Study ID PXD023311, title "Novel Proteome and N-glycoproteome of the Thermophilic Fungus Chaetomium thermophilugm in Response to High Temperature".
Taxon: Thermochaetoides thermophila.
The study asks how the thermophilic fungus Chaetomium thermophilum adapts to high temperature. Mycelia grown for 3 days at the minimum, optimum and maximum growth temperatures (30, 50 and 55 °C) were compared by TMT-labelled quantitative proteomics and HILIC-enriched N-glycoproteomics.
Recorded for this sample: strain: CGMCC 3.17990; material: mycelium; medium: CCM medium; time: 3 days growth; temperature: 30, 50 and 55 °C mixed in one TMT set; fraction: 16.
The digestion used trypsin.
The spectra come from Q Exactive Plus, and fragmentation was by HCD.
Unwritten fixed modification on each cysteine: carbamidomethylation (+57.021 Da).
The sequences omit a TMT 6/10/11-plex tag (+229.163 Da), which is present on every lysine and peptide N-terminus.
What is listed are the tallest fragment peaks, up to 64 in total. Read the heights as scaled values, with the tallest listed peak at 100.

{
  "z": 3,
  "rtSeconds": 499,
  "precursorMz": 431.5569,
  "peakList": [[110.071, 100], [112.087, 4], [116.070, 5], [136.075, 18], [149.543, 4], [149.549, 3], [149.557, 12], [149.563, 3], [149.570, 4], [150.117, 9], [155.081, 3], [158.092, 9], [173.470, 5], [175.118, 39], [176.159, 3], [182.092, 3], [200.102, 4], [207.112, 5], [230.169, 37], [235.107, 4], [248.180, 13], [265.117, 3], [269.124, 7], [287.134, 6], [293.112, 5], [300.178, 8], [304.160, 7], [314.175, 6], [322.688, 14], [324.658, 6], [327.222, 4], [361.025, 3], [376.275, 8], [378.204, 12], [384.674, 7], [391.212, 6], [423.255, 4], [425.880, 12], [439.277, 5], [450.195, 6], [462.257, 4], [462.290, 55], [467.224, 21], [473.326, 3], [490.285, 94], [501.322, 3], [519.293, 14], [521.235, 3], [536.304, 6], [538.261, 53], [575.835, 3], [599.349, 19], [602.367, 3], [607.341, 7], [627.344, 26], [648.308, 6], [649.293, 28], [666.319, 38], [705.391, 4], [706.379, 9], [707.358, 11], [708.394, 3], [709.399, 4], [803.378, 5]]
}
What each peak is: 110.071 [imm H], 112.087 [imm R-NH3], 136.075 [imm Y], 158.092 [y_1-NH3], 175.118 [y_1], 200.102 [QA internal], 207.112 [AY-CO internal], 230.169 [cleaved tag], 235.107 [AY internal], 265.117 [YE-CO internal], 287.134 [y_2-NH3], 293.112 [YE internal], 304.160 [y_2], 314.175 [b_3²⁺], 324.658 [y_5-H2O²⁺], 327.222 [b_1], 378.204 [b_4²⁺], 425.880 [parent-NH3³⁺], 450.195 [y_3-NH3], 462.290 [a_2], 467.224 [y_3], 490.285 [b_2], 521.235 [y_4-NH3], 538.261 [y_4], 599.349 [a_3], 627.344 [b_3], 648.308 [y_5-H2O], 649.293 [y_5-NH3], 666.319 [y_5], 803.378 [y_6]
Sequence: PYHQAYER
P(correct): 99%
Modified residues: only the fixed ones; Elemental formula: C56[13C]4H86N15[15N]O16; Share of listed intensity explained: 76%; Bonds covered: 7 of 7; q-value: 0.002; From protein: Formyltetrahydrofolate deformylase-like protein (CTHT_0010500, G0S0M1); Organism: Chaetomium thermophilum; Observed mass: 1291.649 Da